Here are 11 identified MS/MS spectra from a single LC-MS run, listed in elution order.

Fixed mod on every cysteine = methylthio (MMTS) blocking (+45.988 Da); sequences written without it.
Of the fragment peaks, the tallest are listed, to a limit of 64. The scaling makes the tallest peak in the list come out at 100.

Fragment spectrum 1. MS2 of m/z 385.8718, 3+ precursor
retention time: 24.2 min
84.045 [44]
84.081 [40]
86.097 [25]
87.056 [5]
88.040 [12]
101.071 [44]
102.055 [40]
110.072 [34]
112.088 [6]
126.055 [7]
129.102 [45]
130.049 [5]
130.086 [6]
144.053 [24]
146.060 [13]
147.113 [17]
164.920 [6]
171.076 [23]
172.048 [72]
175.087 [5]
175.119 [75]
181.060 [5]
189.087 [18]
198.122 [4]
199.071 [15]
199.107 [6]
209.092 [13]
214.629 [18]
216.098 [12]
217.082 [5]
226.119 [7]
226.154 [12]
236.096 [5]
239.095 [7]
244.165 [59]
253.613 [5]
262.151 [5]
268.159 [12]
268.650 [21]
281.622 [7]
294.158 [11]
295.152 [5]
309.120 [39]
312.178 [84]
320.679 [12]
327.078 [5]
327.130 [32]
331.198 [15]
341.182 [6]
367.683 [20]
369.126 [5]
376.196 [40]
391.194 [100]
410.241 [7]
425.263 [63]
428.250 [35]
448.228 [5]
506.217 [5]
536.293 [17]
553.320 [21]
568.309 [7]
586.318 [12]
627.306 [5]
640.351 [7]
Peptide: NKPTEGTPSPK, 90%
Cleavages seen: 6 of 10
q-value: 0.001
Order not fixed by the main ion series: N1-E5
Fragment matches:
y1: 147.11
y2: 244.17
y3: 331.20
y4: 428.25
y4^2: 214.63
y6: 586.32
b6: 627.31
y1-H2O: 129.10
y1-NH3: 130.09
y2-H2O: 226.15
y4-H2O: 410.24
y6-H2O: 568.31
y9-H2O^2: 448.23
b2-NH3: 226.12
a1: 87.06
immonium E-H2O: 84.05
immonium K-NH3: 84.08
immonium E: 102.06

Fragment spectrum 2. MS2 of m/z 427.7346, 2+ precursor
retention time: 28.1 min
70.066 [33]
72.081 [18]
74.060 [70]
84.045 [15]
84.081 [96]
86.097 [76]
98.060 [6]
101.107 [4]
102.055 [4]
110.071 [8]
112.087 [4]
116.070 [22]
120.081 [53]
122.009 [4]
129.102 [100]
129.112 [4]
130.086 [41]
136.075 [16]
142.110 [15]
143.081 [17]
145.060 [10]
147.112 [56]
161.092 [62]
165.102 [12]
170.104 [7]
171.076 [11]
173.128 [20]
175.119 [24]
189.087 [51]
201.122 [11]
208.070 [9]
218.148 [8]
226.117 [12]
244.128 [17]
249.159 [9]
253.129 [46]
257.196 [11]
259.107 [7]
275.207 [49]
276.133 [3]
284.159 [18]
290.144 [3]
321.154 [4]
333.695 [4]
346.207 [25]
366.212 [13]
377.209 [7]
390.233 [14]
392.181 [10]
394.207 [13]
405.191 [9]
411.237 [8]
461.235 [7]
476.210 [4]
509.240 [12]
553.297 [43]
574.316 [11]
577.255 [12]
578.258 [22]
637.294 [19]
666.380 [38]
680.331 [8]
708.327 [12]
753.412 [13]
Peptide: TSLYDKK, 99%
Cleavages seen: 6 of 6
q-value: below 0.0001
Order not fixed by the main ion series: none
Fragment matches:
y1: 147.11
y2: 275.21
y3: 390.23
y4: 553.30
y5: 666.38
y5^2: 333.70
y6: 753.41
y6^2: 377.21
b2: 189.09
y1-H2O: 129.10
y1-NH3: 130.09
y2-H2O: 257.20
b2-H2O: 171.08
b3-H2O: 284.16
a1: 74.06
a2: 161.09
int(SL-CO): 173.13
int(SL): 201.12
int(DK): 244.13
int(LYD): 392.18
immonium K-NH3: 84.08
immonium L/I: 86.10
immonium K: 101.11
immonium Y: 136.08

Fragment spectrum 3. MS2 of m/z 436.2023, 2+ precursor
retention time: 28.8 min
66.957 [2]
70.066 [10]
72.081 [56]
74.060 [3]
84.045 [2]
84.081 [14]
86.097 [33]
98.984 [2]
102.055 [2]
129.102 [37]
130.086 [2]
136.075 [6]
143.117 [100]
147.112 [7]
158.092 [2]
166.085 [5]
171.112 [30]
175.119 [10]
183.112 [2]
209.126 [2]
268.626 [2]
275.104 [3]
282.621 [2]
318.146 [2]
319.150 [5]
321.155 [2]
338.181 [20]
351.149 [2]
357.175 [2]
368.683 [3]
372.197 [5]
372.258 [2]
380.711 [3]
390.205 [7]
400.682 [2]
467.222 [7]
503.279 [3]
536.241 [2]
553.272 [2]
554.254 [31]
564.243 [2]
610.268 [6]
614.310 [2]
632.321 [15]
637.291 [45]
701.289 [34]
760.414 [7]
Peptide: AVM(ox)SEYR, 99%
Cleavages seen: 6 of 6
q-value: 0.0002
Order not fixed by the main ion series: none
Fragment matches:
y1: 175.12
y2: 338.18
y3: 467.22
y4: 554.25
y5: 701.29
y5^2: 351.15
y6^2: 400.68
b2: 171.11
b3: 318.15
y1-NH3: 158.09
y2-NH3: 321.16
y4-H2O: 536.24
y4-H2O^2: 268.63
y5-CH4SO: 637.29
y5-CH4SO^2: 319.15
y6-CH4SO^2: 368.68
a2: 143.12
immonium V: 72.08
immonium E-H2O: 84.05
immonium E: 102.06
immonium Y: 136.08

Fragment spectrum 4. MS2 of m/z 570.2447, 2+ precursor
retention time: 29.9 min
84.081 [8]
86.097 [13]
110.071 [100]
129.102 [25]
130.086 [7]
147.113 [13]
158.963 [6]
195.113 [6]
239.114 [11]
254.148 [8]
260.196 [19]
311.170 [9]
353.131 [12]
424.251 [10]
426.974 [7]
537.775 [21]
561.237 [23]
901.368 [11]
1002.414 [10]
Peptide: HTSSSTSVGCK, 90%
Cleavages seen: 4 of 10
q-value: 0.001
Order not fixed by the main ion series: S3-V8, G9-C10
Fragment matches:
y1: 147.11
y3: 353.13
y9: 901.37
y10: 1002.41
b2: 239.11
y1-H2O: 129.10
y1-NH3: 130.09
p-H2O^2: 561.24
immonium K-NH3: 84.08
immonium H: 110.07

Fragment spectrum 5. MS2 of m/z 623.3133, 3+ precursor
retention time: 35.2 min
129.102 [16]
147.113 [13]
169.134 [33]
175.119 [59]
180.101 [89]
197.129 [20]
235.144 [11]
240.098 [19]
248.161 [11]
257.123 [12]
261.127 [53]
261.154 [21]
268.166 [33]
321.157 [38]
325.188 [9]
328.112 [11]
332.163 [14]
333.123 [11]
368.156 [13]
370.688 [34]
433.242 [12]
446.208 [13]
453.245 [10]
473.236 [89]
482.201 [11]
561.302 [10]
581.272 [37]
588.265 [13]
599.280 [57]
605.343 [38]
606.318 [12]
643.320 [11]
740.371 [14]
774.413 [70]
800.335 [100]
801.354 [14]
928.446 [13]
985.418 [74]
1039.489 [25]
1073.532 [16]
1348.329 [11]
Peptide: EQQNVPVQQQQQGQTK, 90%
Cleavages seen: 7 of 15
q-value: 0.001
Order not fixed by the main ion series: E1-V5, P6-V7, G13-Q14
Fragment matches:
y1: 147.11
y2: 248.16
y4: 433.24
y5: 561.30
y8^2: 473.24
y9: 1073.53
b5: 599.28
y1-H2O: 129.10
y3-NH3^2: 180.10
y8-NH3: 928.45
b2-H2O: 240.10
b3-H2O: 368.16
b4-H2O: 482.20
b5-H2O: 581.27
int(PVQ): 325.19
int(PVQQ): 453.25

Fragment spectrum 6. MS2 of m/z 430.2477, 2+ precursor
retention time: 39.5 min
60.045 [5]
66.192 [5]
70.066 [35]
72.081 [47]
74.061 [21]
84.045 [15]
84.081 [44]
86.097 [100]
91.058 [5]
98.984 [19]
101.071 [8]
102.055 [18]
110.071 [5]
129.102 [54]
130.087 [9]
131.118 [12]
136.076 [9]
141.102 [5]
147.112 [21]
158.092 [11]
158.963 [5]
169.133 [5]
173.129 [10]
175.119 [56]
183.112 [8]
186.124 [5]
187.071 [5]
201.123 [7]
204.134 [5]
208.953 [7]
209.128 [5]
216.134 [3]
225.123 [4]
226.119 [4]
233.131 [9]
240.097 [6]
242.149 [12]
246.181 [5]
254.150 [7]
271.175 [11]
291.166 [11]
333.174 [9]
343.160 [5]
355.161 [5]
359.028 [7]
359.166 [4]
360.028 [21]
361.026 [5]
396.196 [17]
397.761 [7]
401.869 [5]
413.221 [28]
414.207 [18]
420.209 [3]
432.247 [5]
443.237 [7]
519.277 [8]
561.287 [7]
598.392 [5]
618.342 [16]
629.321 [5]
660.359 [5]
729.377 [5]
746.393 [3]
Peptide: IQVVESGK, 99%
Cleavages seen: 6 of 7
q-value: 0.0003
Order not fixed by the main ion series: I1-Q2
Fragment matches:
y1: 147.11
y2: 204.13
y3: 291.17
y4: 420.21
y5: 519.28
y6: 618.34
b2: 242.15
y1-H2O: 129.10
y1-NH3: 130.09
y2-H2O: 186.12
y7-NH3: 729.38
b2-NH3: 225.12
immonium S: 60.05
immonium V: 72.08
immonium E-H2O: 84.05
immonium K-NH3: 84.08
immonium L/I: 86.10
immonium Q: 101.07
immonium E: 102.06

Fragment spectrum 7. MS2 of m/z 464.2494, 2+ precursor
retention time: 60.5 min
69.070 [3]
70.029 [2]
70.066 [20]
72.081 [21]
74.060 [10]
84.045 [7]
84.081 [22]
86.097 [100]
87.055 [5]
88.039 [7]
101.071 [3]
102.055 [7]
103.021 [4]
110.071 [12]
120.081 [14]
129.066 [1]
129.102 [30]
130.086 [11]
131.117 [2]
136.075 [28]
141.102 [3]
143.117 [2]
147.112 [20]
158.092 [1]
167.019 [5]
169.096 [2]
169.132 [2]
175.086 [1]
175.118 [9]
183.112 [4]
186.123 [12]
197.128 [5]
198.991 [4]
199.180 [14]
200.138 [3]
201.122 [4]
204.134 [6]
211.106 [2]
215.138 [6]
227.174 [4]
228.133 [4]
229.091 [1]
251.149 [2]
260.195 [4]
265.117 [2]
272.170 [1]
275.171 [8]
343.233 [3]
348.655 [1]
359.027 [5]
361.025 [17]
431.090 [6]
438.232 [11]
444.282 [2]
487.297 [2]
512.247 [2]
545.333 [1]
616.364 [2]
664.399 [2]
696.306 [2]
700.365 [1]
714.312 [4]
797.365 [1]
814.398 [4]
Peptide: LNNYYIK, 90%
Cleavages seen: 4 of 6
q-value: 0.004
Order not fixed by the main ion series: N3-Y5
Fragment matches:
y1: 147.11
y2: 260.20
y5: 700.37
y6: 814.40
b2: 228.13
y1-H2O: 129.10
y1-NH3: 130.09
b2-NH3: 211.11
a2: 200.14
immonium K-NH3: 84.08
immonium L/I: 86.10
immonium N: 87.06
immonium Y: 136.08

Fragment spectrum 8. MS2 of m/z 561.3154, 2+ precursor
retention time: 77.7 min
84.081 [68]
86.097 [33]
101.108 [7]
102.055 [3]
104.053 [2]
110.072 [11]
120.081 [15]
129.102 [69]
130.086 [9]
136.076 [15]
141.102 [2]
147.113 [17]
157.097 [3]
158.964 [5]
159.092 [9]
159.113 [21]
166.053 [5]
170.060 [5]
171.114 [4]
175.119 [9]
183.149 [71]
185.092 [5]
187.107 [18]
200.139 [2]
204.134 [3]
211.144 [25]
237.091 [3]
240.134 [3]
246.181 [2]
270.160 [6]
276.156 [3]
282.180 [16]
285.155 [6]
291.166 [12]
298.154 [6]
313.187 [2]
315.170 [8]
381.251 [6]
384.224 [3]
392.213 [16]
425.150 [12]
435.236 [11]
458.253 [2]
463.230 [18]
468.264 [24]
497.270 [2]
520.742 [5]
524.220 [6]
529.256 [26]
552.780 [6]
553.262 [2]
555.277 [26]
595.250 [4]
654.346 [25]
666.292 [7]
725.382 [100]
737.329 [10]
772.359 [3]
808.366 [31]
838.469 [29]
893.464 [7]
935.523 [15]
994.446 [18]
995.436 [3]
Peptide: VSPIAVYTSGK, 99%
Cleavages seen: 9 of 10
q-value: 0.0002
Order not fixed by the main ion series: V1-S2
Fragment matches:
y1: 147.11
y2: 204.13
y3: 291.17
y4: 392.21
y5: 555.28
y6: 654.35
y7: 725.38
y8: 838.47
y9: 935.52
y9^2: 468.26
b2: 187.11
y1-H2O: 129.10
y1-NH3: 130.09
a2: 159.11
int(PIA): 282.18
int(PIAV): 381.25
immonium K-NH3: 84.08
immonium L/I: 86.10
immonium K: 101.11
immonium Y: 136.08

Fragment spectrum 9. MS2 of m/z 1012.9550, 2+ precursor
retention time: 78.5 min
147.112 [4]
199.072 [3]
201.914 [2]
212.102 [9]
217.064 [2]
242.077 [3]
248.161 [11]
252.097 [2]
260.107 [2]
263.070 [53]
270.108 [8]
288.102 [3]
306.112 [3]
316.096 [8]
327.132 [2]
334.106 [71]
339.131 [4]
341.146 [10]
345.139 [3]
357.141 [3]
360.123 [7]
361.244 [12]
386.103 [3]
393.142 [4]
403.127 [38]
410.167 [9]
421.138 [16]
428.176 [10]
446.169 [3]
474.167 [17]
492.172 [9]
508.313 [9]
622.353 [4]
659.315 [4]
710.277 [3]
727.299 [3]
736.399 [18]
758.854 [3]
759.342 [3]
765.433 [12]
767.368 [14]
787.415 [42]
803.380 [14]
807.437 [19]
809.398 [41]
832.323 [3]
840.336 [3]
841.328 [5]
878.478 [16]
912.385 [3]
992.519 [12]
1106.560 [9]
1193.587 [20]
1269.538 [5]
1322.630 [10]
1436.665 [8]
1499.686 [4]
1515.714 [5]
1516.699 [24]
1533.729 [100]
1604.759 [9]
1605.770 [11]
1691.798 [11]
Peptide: M(ox)DASAPNESNNAANNFLTK, 99%
Cleavages seen: 17 of 18
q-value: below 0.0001
Order not fixed by the main ion series: M1-D2
Fragment matches:
y1: 147.11
y2: 248.16
y3: 361.24
y4: 508.31
y5: 622.35
y6: 736.40
y7: 807.44
y8: 878.48
y9: 992.52
y10: 1106.56
y11: 1193.59
y12: 1322.63
y13: 1436.67
y14: 1533.73
y14^2: 767.37
y15: 1604.76
y16: 1691.80
b2: 263.07
b3: 334.11
b4: 421.14
b5: 492.17
b8: 832.32
y14-H2O: 1515.71
y14-NH3: 1516.70
y14-NH3^2: 758.85
b2-CH4SO: 199.07
b3-CH4SO: 270.11
b3-H2O: 316.10
b4-CH4SO: 357.14
b4-H2O: 403.13
b5-CH4SO: 428.18
b5-H2O: 474.17
a3: 306.11
a4: 393.14
int(PN): 212.10
int(PNE): 341.15
int(DASA): 345.14
y15 isotope: 1605.77

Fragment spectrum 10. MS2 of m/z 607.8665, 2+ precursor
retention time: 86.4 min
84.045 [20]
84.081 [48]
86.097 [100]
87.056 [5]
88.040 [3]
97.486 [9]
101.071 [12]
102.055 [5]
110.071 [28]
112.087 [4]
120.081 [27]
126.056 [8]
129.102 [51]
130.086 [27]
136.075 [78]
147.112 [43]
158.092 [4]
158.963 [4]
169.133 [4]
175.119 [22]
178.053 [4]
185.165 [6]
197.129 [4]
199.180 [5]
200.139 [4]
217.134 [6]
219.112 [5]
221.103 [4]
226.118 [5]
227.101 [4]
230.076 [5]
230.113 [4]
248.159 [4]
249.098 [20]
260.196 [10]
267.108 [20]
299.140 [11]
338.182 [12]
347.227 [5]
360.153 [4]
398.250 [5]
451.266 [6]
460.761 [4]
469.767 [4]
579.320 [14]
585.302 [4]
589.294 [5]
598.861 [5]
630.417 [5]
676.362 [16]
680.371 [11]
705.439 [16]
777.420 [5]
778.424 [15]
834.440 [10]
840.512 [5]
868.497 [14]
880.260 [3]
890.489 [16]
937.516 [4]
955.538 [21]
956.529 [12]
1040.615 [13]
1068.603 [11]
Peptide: QIRPPIYSLK, 98%
Cleavages seen: 5 of 9
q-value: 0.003
Order not fixed by the main ion series: Q1-R3, P4-I6
Fragment matches:
y1: 147.11
y2: 260.20
y3: 347.23
b3: 398.25
b6: 705.44
b7: 868.50
b8: 955.54
b9: 1068.60
y1-H2O: 129.10
y1-NH3: 130.09
b8-H2O: 937.52
a1: 101.07
a7: 840.51
a9: 1040.62
p-H2O^2: 598.86
immonium Q-NH3: 84.05
immonium K-NH3: 84.08
immonium L/I: 86.10
immonium R-NH3: 112.09
immonium Y: 136.08

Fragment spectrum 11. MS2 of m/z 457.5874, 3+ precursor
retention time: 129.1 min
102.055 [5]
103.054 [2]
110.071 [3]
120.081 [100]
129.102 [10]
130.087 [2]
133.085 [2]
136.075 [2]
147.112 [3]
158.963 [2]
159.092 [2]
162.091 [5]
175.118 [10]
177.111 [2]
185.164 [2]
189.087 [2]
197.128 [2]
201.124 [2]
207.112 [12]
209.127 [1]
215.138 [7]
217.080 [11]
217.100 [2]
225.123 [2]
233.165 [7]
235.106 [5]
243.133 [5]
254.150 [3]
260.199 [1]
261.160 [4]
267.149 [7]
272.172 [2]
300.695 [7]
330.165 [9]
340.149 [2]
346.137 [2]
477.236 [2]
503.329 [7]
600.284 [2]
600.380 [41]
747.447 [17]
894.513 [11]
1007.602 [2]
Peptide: FSELFFPSIKR, 99%
Cleavages seen: 7 of 10
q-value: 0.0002
Order not fixed by the main ion series: F1-S2, S8-K10
Fragment matches:
y1: 175.12
y4: 503.33
y5: 600.38
y5^2: 300.70
y6: 747.45
y7: 894.51
y8: 1007.60
b2: 235.11
b4: 477.24
b2-H2O: 217.10
b3-H2O: 346.14
a2: 207.11
int(SE-CO): 189.09
int(SI): 201.12
int(EL-CO): 215.14
int(SE): 217.08
int(EL-H2O): 225.12
int(LF-CO): 233.17
int(EL): 243.13
int(LF): 261.16
int(SEL): 330.17
immonium E: 102.06
immonium F: 120.08

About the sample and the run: Source species: Saccharomyces cerevisiae. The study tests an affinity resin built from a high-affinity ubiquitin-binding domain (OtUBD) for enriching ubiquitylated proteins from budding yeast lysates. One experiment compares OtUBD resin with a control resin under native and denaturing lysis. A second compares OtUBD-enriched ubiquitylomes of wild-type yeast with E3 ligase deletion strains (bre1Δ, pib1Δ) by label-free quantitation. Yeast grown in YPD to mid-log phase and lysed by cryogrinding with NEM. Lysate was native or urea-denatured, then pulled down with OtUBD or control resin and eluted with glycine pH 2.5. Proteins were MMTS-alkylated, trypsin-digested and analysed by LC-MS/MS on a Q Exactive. Proteolysis: trypsin. What were the spectra measured on? Q Exactive.